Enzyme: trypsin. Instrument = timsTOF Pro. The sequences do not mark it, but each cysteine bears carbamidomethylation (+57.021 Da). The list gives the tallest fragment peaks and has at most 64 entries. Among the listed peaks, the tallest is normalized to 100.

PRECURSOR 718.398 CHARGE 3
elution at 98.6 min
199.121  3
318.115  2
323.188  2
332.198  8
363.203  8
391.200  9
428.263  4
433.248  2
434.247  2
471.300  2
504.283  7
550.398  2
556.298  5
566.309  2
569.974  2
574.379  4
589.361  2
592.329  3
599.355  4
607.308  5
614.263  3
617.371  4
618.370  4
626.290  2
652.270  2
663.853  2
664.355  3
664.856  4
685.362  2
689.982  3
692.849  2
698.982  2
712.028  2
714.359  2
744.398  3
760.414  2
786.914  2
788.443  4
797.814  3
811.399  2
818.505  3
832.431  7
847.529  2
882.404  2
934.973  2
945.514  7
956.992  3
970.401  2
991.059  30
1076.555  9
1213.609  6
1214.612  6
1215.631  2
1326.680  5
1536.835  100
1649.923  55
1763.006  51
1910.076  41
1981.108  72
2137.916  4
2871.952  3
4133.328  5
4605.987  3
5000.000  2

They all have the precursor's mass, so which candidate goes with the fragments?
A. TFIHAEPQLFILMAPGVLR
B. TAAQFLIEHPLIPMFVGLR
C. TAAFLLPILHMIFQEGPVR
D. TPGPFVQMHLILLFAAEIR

Choice C (TAAFLLPILHMIFQEGPVR). Tally of matched b and y ions: 0 for A, 3 for B, 17 for C and 0 for D.

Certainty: high, 90%
Interpreted peaks: {"y4": 428.263, "y6": 685.362, "y7": 832.431, "y8": 945.514, "y9": 1076.555, "y10": 1213.609, "y10++": 607.308, "y11++": 663.853, "y13": 1536.835, "y14": 1649.923, "y15": 1763.006, "y16": 1910.076, "y17": 1981.108, "y17++": 991.059, "b4": 391.200, "b5": 504.283, "b6": 617.371, "y13-NH3++": 760.414, "b6-H2O": 599.355, "a4": 363.203, "internal AFL": 332.198, "internal PILHM": 592.329, "y11++ iso1": 664.355, "y11++ iso2": 664.856, "y10 iso1": 1214.612}